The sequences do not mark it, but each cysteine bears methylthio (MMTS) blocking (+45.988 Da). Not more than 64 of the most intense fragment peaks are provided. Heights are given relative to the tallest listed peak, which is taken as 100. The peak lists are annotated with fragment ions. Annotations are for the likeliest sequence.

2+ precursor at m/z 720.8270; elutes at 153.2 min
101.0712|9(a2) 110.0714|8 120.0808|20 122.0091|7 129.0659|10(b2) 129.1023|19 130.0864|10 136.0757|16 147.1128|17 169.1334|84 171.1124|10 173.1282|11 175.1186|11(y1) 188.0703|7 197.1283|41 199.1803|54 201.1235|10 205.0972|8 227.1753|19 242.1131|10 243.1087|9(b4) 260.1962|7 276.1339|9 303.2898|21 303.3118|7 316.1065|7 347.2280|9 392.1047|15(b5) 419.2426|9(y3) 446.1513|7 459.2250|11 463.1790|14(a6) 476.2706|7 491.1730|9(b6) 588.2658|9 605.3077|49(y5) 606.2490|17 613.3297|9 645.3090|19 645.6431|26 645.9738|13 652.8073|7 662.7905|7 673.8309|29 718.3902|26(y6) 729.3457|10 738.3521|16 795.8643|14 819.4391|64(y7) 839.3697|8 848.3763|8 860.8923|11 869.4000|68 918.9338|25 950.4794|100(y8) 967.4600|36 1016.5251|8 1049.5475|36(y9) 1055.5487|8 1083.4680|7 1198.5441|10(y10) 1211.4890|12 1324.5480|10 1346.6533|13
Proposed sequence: AGGGCVMTIGEMLR (confident, 99%)
Chemical formula: C57H101N17O18S4
Calculated monoisotopic mass: 1439.6393 Da
Precursor error: +0.1 ppm
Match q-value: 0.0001
Taxon: Mus musculus
Observed mass: 1439.639 Da
Order not fixed by the main ion series: A1-G2, G10-E11, M12-L13

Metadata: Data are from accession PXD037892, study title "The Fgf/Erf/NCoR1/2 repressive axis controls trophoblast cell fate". Sample organism: Mus musculus. Sample conditions: strain: TSGFP trophoblast stem cell line; material: trophoblast stem cells; genotype: Tbl1x-3xFlag overexpression; treatment: PD0325901; dose: 3 µM; extract: anti-FLAG co-immunoprecipitation of nuclear extract, on-bead digest; method: Q Exactive HF. Digestion: trypsin. Method used for fragmentation: HCD.